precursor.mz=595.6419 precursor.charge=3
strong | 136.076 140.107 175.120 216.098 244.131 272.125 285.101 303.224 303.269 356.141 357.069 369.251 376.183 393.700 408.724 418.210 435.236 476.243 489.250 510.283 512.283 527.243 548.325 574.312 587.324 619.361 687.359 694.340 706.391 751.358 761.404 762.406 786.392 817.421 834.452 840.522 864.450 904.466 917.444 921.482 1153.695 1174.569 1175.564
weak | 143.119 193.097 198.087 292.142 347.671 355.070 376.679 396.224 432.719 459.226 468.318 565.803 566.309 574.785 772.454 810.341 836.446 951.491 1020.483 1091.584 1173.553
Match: M(+15.99)HAPGK(+56.03)GLSQSALPYR
Match confidence: fairly confident, 90%
Modified residues: oxidation on M1 and propionylation on K6
Formula: C78H125N23O23S
Theoretical neutral mass: 1783.9039 Da
Error: -0.0 ppm
Share of listed intensity explained: 58%
Protein: Small ribosomal subunit protein uS15 (RPS13, P62277)
Location: 4-19
Precursor neutral mass: 1783.904 Da
Stretches of unproven order: M1-H2, P4-K6, P14-Y15
Fragment annotation:
136.076 → immonium Y
175.120 → y(1)+
198.087 → int SQ-H2O
216.098 → int SQ
285.101 → b(2)+
292.142 → b(3)-CH4SO+
347.671 → b(6)++
356.141 → b(3)+
376.183 → b(7)++
396.224 → int PGK(+56.03)G
408.724 → y(7)-H2O++
418.210 → y(3)-NH3+
432.719 → b(8)++
435.236 → y(3)+
476.243 → b(9)++
548.325 → y(4)+
574.312 → precursor-CH4SO+++
574.785 → b(11)-H2O++
619.361 → y(5)+
687.359 → b(7)-CH4SO+
694.340 → b(6)+
706.391 → y(6)+
751.358 → b(7)+
817.421 → y(7)-NH3+
834.452 → y(7)+
836.446 → a(8)+
864.450 → b(8)+
904.466 → y(8)-NH3+
921.482 → y(8)+
1091.584 → y(10)+

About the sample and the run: organism=Homo sapiens. Sample details: strain: U2OS; material: cells (histone gel bands from total extract). The digesting enzyme was trypsin. Mass spectrometer Q Exactive HF, fragmentation HCD.